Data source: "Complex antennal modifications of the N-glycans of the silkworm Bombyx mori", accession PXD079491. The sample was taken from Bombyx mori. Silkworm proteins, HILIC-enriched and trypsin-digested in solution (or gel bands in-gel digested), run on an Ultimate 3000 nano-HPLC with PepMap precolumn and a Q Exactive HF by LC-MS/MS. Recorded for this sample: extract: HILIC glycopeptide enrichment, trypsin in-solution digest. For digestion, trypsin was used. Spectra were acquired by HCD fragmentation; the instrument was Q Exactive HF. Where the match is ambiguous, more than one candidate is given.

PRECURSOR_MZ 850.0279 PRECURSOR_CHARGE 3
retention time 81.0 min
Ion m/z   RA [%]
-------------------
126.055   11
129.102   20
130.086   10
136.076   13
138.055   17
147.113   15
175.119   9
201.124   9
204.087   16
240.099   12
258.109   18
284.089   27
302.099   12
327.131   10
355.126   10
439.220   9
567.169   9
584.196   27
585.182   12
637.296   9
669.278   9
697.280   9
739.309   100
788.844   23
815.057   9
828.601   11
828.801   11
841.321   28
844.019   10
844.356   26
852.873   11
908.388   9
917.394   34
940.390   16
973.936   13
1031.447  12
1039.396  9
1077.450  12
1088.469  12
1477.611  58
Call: EGDANDIEQVPDSTHVGDDDYEK
Estimated probability: 99%
Also possible: none found
Molecular formula: C104H154N28O47; Calculated monoisotopic mass: 2547.0521 Da; Mass error: +3.8 ppm; Bond coverage: 14 of 22; Source protein: Death domain-containing protein (A0A8R2DQD2); Stretches of unproven order: E1-D3, P11-T14, G17-D18, Y21-E22
Fragment assignments: y(1)-H2O 129.102, y(1)-NH3 130.086, immonium Y 136.076, y(1) 147.113, internal EQ-H2O 240.099, internal EQ 258.109, b(3)-H2O 284.089, b(3) 302.099, b(4)-H2O 355.126, y(3) 439.220, b(6)-H2O 584.196, b(6)-NH3 585.182, internal PDSTHV 637.296, y(5) 669.278, b(7)-H2O 697.280, y(13) 2+ 739.309, y(14) 2+ 788.844, y(7) 841.321, precursor-H2O 3+ 844.019, precursor-NH3 3+ 844.356, y(15) 2+ 852.873, y(16)-H2O 2+ 908.388, y(16) 2+ 917.394, y(8) 940.390, y(17) 2+ 973.936, y(18) 2+ 1031.447, y(9) 1077.450, y(19) 2+ 1088.469, y(13) 1477.611